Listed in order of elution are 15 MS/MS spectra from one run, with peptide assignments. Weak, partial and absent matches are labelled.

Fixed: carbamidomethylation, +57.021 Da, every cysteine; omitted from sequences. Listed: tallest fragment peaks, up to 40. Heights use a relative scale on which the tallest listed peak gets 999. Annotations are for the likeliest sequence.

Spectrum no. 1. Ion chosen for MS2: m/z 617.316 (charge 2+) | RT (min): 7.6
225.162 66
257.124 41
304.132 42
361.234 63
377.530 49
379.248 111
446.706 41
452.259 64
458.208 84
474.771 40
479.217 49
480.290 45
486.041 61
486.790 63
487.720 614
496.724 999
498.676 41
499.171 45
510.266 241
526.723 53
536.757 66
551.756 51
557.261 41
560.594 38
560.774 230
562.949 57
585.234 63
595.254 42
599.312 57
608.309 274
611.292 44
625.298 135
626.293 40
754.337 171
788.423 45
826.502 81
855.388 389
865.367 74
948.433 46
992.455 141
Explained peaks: y4 = 510.266, y5 +N[Deamidated] = 625.298, y6 +E = 754.337, y7 +T = 855.388, y8 +H = 992.455, y8++ = 496.724, y9++ +K = 560.774, b3 +LKH = 379.248, b4 +T = 480.290, y8-H2O++ = 487.720, y9-H2O++ = 551.756, b2-NH3 = 225.162, b3-H2O = 361.234, prec-H2O++ = 608.309
Call: LKHTEN[Deamidated]TFSR
Match probability: 99%
Matched intensity: 72% | Bond coverage: 6 of 9 | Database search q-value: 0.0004 | Stretches of unproven order: T7-R10

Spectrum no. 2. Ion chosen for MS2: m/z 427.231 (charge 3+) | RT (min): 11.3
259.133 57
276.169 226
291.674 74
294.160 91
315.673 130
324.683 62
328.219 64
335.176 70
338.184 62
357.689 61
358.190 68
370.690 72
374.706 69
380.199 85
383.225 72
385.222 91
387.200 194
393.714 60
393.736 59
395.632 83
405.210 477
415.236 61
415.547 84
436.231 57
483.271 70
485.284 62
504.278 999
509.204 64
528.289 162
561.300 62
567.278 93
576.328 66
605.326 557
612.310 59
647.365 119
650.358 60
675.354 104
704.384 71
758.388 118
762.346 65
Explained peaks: y2 +TR = 276.169, y3 +E = 405.210, y4 +V = 504.278, y5 +T = 605.326, b4 = 528.289, b5 +F = 675.354, b5++ = 338.184, y3-H2O = 387.200, y5-H2O++ = 294.160, a5 = 647.365
Call: K[Carbamyl]RAEFTVETR
Match probability: 75%
Competing matches: [Carbamyl]-KRAEFTVETR [10%]; another sequence or form [15%]
The fragments leave the site open.

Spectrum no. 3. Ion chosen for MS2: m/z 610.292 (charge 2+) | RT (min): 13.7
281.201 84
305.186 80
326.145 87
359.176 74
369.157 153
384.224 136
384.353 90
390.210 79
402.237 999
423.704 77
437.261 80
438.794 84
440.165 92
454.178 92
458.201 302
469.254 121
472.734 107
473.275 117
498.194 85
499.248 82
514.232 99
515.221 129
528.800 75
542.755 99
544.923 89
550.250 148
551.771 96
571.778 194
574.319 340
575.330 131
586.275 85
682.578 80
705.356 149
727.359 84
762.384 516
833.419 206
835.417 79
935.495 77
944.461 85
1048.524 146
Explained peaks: y3 +GTK = 305.186, y4 +P = 402.237, y5 +A = 473.275, y6 +T = 574.319, y7 +M = 705.356, y8 +G = 762.384, y9 +A = 833.419, y11 +SQ = 1048.524, b5 = 458.201, b6 +G = 515.221, y4-H2O = 384.224, y10-NH3 = 944.461, y10-NH3++ = 472.734, y12-NH3++ = 551.771, b4-H2O = 369.157, b6-NH3 = 498.194
Call: [Carbamyl]-GASQAGMTAPGTK
Match probability: 90%
Matched intensity: 62% | Bond coverage: 8 of 12 | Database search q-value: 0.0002 | Stretches of unproven order: G1-A2, S3-Q4, G11-K13

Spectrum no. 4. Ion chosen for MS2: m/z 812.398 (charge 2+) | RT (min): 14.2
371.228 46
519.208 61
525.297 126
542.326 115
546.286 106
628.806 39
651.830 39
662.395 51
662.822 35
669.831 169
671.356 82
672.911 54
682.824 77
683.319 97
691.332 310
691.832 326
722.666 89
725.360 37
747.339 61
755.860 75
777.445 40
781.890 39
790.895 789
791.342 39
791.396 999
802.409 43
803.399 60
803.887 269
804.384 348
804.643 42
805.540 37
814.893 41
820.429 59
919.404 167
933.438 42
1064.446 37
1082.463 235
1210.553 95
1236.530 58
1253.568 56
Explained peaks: y4 = 546.286, y6 +EE = 804.384, y7 +D = 919.404, y8 +Y = 1082.463, y9 +K[Carbamyl] = 1253.568, y10++ +K = 691.332, y11++ +E = 755.860, b3 +IEK = 371.228, b4 +K[Carbamyl] = 542.326, b6 +YD = 820.429, y8-H2O = 1064.446, y9-NH3 = 1236.530, y10-NH3++ = 682.824, y11-NH3++ = 747.339, b4-NH3 = 525.297, b6-H2O = 802.409, prec-H2O++ = 803.399, prec-NH3++ = 803.887, y10-NH3++ M+1 = 683.319, y10++ M+1 = 691.832
Call: IEKK[Carbamyl]YDEELEER
Match probability: 85%
Competing matches: another sequence or form [15%]
Matched intensity: 49% | Bond coverage: 7 of 11 | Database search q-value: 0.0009 | Stretches of unproven order: L9-R12

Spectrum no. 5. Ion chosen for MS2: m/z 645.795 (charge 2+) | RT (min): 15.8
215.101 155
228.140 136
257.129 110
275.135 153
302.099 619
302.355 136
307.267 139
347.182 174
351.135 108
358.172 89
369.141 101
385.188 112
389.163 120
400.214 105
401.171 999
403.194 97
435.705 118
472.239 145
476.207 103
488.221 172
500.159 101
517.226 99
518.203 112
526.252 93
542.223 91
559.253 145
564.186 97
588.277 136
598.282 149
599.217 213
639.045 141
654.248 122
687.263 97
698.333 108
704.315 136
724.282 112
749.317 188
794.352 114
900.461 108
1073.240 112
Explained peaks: y2 +QQ = 275.135, y3 +Q = 403.194, y6 +EAT = 704.315, b3 +DGE = 302.099, b4 +V = 401.171, internal TQQ = 358.172
Call: DGEVVSEATQQQ
Match probability: 70%
Competing matches: another sequence or form [30%]

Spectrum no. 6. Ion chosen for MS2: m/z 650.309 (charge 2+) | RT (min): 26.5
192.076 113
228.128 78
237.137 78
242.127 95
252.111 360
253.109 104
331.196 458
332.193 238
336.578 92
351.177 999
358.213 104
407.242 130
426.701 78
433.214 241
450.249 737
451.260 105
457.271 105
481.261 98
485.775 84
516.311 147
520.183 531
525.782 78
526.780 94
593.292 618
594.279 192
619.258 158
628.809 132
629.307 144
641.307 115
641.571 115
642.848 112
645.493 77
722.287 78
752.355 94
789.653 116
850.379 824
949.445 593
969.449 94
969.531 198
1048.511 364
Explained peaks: y3 +PSK = 331.196, y5 +FD = 593.292, y7 +PC = 850.379, y8 +V = 949.445, y9 +V = 1048.511, b2 +[Carbamyl]-AH = 252.111, b3 +V = 351.177, b4 +V = 450.249, prec-H2O++ = 641.307, internal PCFD = 520.183
Call: [Carbamyl]-AHVVPCFDPSK
Match probability: 85%
Competing matches: another sequence or form [15%]
Matched intensity: 61% | Bond coverage: 5 of 10 | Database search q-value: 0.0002 | Stretches of unproven order: A1-H2, P5-C6, F7-D8, P9-K11

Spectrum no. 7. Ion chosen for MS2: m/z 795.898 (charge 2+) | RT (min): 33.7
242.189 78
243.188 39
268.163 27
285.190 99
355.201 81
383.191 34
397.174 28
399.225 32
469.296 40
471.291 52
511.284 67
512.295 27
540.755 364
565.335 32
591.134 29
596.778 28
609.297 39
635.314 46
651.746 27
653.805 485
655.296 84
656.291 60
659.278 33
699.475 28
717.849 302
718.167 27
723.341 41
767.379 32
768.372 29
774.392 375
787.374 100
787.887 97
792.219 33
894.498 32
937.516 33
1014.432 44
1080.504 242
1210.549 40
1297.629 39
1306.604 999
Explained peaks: y6 = 767.379, y9 +PDT = 1080.504, y9++ = 540.755, y11 +PE = 1306.604, y11++ = 653.805, y12++ +K = 717.849, b2 +[Carbamyl]-LK = 285.190, b4 +PE = 511.284, b8 = 937.516, b11 +CAE = 1297.629, b2-NH3 = 268.163, prec-NH3++ = 787.374, internal KPE = 355.201
Call: [Carbamyl]-LKPEPDTLCAEFK
Match probability: 80%
Competing matches: another sequence or form [20%]

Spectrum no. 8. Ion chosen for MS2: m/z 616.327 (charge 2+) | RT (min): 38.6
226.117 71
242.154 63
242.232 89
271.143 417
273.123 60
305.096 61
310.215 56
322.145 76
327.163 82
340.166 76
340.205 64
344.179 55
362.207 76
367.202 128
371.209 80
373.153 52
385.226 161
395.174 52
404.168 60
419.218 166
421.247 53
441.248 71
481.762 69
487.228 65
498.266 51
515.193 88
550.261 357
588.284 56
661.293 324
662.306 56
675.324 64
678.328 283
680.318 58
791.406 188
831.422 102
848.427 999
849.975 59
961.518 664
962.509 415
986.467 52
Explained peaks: y3 +TNK = 362.207, y4 +G = 419.218, y5 +M = 550.261, y6 +Q = 678.328, y7 +L = 791.406, y8 +G = 848.427, y9 +I = 961.518, b2 +[Carbamyl]-NI = 271.143, b4 +IG = 441.248, y6-NH3 = 661.293, b3-NH3 = 367.202, internal GTN = 273.123
Call: [Carbamyl]-NIIGLQMGTNK
Match probability: 80%
Competing matches: another sequence or form [20%]

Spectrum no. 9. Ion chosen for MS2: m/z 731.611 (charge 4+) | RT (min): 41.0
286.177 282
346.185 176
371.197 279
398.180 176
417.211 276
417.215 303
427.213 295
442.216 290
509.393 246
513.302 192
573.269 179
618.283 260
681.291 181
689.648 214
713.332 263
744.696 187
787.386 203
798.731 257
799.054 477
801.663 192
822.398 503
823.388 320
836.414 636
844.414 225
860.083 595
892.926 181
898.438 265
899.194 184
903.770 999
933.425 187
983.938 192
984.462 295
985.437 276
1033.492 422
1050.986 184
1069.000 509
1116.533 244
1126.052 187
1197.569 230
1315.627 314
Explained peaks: y6 = 822.398, y15++ = 933.425, y16++ +T = 983.938, y17++ +V = 1033.492, y18++ +A = 1069.000, y21++ +GSL = 1197.569, y22+++ +L = 836.414, y23+++ +A = 860.083, y24+++ +M = 903.770, b3 +TLM = 346.185, b4 +A = 417.215, y19-H2O++ = 1116.533, internal PNW = 398.180
Call: TLMALGSLAVTKN[Deamidated]DGHYRGDPNWFMK
Match probability: 70%
Competing matches: another sequence or form [30%]

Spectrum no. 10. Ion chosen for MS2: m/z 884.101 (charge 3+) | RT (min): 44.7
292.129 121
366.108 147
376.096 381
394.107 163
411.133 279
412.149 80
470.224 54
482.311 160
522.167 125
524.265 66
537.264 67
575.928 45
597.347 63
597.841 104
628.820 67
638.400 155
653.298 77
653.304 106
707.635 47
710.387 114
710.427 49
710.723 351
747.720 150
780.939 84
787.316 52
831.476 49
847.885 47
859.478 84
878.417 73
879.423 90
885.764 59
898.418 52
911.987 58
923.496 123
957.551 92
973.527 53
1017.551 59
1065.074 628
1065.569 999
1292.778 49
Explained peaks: y4 = 482.311, y6 +GV = 638.400, y9 +TFA = 957.551, y11++ +HV = 597.347, y14++ +HMV = 780.939, y17++ +EGV = 923.496, y20++ +PSV = 1065.074, b3 +CSY = 411.133, b4 +Q[Ammonia-loss] = 522.167, b7-H2O = 787.316, internal PSVEG = 470.224, y20++ M+1 = 1065.569
Call: CSYQ[Ammonia-loss]PSVEGVHMVHVTFAGVPIPR
Match probability: 35%
Competing matches: another sequence or form [65%]

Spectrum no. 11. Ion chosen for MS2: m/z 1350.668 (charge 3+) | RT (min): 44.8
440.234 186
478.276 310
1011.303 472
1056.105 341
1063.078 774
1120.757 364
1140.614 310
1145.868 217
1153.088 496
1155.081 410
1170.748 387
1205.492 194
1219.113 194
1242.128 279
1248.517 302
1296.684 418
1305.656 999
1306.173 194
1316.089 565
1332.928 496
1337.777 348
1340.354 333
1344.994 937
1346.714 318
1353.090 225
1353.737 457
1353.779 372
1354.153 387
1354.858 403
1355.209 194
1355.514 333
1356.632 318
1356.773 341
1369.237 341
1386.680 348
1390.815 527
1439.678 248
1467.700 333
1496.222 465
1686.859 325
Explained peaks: -
Call: unidentified

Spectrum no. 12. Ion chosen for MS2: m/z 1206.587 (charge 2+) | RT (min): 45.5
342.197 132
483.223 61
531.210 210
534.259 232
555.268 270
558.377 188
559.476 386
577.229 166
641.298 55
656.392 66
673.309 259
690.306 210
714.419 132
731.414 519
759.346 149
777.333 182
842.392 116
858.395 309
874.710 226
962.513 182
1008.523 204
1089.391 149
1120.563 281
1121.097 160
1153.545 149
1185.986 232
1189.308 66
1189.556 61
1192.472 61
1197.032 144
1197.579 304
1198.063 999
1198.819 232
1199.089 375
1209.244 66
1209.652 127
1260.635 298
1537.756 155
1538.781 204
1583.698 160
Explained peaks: y6 = 731.414, y11 = 1260.635, y20++ = 1120.563, b5 = 577.229, b6 +I = 690.306, b7 +S = 777.333, b7-H2O = 759.346, b8-H2O = 858.395, prec-H2O++ = 1197.579, prec-NH3++ = 1198.063
Call: [Carbamyl]-EGPYSISVLYGDEEVPRSPFK
Match probability: 40%
Competing matches: another sequence or form [60%]

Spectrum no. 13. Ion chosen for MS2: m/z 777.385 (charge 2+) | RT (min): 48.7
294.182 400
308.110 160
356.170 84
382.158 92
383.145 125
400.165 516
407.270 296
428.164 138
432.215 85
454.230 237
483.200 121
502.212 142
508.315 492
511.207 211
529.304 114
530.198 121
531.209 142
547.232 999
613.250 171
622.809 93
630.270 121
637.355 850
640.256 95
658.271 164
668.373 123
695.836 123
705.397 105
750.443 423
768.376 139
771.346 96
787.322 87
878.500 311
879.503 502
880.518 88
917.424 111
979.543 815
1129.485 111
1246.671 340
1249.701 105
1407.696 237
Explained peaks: y2 +FK = 294.182, y3 +L = 407.270, y4 +T = 508.315, y5 +E = 637.355, y6 +I = 750.443, y7 +Q = 878.500, y8 +T = 979.543, y11 +N[Ammonia-loss]GL = 1246.671, b2 +FC = 308.110, b8 = 917.424, b6-H2O = 658.271, b7-NH3 = 787.322, prec-H2O++ = 768.376, internal CN[Ammonia-loss]GL = 428.164
Call: FCN[Ammonia-loss]GLTQIETLFK
Match probability: 70%
Competing matches: another sequence or form [30%]

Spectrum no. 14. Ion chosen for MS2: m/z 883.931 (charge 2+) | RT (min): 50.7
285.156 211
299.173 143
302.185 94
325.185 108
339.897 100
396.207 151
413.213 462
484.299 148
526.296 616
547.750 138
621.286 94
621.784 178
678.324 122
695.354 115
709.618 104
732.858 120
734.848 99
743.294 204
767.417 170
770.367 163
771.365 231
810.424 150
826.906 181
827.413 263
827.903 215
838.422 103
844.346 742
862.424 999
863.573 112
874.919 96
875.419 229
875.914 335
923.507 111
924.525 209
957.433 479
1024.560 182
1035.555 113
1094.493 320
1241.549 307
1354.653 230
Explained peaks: y5 = 743.294, y6 +T = 844.346, y7 +I = 957.433, y8 +H = 1094.493, y8++ = 547.750, y9 +F = 1241.549, y9++ = 621.286, y10 +L = 1354.653, y12++ +GQ = 770.367, y13++ +L = 826.906, b3 +[Carbamyl]-ALG = 285.156, b4 +Q = 413.213, b5 +L = 526.296, b7 +FH = 810.424, b8 +I = 923.507, b9 +T = 1024.560, y11-H2O++ = 732.858, prec-H2O++ = 874.919, prec-NH3++ = 875.419, internal LGQ = 299.173, y13++ M+1 = 827.413, prec-NH3++ M+1 = 875.914
Call: [Carbamyl]-ALGQLFHITCFTCR
Match probability: 90%
Matched intensity: 63% | Bond coverage: 9 of 13 | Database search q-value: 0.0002 | Stretches of unproven order: C10-R14

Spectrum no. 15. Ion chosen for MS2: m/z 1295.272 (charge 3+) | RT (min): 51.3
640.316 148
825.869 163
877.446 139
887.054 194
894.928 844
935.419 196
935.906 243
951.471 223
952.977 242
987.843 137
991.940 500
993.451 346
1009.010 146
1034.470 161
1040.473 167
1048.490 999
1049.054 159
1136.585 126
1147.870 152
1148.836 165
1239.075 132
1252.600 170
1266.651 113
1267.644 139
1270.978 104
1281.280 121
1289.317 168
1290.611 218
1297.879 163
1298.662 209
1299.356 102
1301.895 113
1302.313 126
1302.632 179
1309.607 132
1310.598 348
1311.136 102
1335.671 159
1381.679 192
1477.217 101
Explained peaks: y5 = 640.316, y11 = 1266.651, y12 +D = 1381.679, y15++ +PFY = 894.928, y16++ +L = 951.471, b17++ = 935.419, b18++ +L = 991.940, b19++ +L = 1048.490, b23++ = 1309.607, y18-NH3++ = 1049.054, y11 M+1 = 1267.644
Call: NMEEPIALHEMDTSN[Deamidated]GVLLPFYDPDTSIIYLCGK
Match probability: 40%
Competing matches: another sequence or form [60%]

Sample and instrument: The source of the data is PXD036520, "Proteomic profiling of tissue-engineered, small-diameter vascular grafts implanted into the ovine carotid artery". The sample under study is from Ovis aries. Proteins were proteolysed with trypsin. The experiment used timsTOF Pro as its mass spectrometer.